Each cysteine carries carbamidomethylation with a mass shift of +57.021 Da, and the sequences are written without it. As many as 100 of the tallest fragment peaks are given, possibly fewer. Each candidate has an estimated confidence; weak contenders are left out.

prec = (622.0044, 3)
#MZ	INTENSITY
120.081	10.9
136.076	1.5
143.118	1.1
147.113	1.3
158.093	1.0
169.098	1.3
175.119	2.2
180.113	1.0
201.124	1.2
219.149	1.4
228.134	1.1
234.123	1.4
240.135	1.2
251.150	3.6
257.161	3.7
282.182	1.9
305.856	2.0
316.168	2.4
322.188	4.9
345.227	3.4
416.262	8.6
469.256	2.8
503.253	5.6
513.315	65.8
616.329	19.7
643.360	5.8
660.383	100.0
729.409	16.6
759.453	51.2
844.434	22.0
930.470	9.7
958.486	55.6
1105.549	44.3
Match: LHAFFLDNFVFPALGR
Confidence in the match: 99%
Alternative assignments: none
Intensity explained: 94% | Species: Toxoplasma gondii | Stretches of unproven order: L1-H2, L14-G15
Fragment ions: y1 at 175.119, y3 at 345.227, y4 at 416.262, y5 at 513.315, y5++ at 257.161, y6 at 660.383, y7 at 759.453, b2 at 251.150, b3 at 322.188, b4 at 469.256, b5 at 616.329, b6 at 729.409, b7 at 844.434, b8 at 958.486, b9 at 1105.549, y1-NH3 at 158.093, y6-NH3 at 643.360, internal PA at 169.098, internal PAL at 282.182, internal FPA at 316.168, imm(F) at 120.081

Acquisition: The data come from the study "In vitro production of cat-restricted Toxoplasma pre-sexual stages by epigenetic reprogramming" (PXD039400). Organisms in this study: Homo sapiens and Toxoplasma gondii RH. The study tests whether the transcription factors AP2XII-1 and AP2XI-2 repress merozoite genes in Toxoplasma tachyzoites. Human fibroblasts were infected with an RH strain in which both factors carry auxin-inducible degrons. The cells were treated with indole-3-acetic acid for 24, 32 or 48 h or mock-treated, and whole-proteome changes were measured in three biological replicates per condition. Experimental condition: strain: RH AP2XII-1 mAID / AP2XI-2 mAID; material: infected human foreskin fibroblast cells; genotype: AP2XII-1 and AP2XI-2 conditional double knockdown (auxin-inducible degron); treatment: indole-3-acetic acid (AP2 depletion); time: 48 h; medium: DMEM with 10% fetal bovine serum. enzyme=trypsin. What were the spectra measured on? Q Exactive HF.